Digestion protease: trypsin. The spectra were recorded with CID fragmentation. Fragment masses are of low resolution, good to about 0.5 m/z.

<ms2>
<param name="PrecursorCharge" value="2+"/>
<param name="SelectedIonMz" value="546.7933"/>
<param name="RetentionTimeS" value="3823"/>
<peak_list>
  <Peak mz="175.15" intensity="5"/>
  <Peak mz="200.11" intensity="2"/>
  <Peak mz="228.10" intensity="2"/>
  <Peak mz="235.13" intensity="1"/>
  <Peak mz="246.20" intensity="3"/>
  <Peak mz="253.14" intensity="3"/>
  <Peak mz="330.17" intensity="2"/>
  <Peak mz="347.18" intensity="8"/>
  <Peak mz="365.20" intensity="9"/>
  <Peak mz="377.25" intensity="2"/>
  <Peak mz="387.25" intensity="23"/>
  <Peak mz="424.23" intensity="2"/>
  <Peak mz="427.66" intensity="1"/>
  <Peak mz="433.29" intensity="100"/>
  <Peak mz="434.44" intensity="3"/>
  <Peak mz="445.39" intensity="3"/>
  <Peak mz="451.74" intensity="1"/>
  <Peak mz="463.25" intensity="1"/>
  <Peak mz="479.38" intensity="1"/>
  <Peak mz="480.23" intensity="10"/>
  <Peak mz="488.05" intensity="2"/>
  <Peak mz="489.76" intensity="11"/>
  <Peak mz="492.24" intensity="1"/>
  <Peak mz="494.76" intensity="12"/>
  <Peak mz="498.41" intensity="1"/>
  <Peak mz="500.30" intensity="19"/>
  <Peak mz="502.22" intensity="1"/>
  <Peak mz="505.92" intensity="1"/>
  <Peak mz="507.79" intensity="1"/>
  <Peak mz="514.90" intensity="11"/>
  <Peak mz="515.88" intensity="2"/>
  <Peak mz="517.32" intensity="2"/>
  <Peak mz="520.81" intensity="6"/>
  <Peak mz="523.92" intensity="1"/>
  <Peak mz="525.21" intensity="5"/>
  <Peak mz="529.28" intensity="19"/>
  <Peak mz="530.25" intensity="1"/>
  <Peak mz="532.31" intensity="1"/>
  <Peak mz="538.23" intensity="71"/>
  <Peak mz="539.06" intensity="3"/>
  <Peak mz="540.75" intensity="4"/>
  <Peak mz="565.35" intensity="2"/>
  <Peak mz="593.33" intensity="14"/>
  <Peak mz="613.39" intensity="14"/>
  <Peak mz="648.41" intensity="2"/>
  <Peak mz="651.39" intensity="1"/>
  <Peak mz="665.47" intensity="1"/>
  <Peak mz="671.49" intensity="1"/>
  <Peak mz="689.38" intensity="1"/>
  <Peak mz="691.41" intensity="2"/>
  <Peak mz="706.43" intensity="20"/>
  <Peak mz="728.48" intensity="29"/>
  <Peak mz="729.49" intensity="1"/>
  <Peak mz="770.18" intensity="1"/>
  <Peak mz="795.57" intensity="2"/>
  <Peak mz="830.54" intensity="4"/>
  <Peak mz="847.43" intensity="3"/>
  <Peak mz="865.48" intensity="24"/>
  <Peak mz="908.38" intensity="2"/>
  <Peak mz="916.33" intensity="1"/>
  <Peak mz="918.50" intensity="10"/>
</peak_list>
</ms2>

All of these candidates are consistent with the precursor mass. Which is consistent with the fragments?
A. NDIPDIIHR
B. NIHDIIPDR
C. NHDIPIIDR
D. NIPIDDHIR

Answer: B

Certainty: very high
Annotation: 175.15 = y(1); 200.11 = a(2); 347.18 = b(3)-H2O; 365.20 = b(3); 387.25 = y(3); 424.23 = y(7)-H2O 2+; 433.29 = y(7) 2+; 480.23 = b(4); 489.76 = y(8) 2+; 500.30 = y(4); 538.23 = precursor-H2O 2+; 565.35 = a(5); 593.33 = b(5); 613.39 = y(5); 706.43 = b(6); 728.48 = y(6); 729.49 = y(6) iso1; 847.43 = y(7)-H2O; 865.48 = y(7); 918.50 = b(8)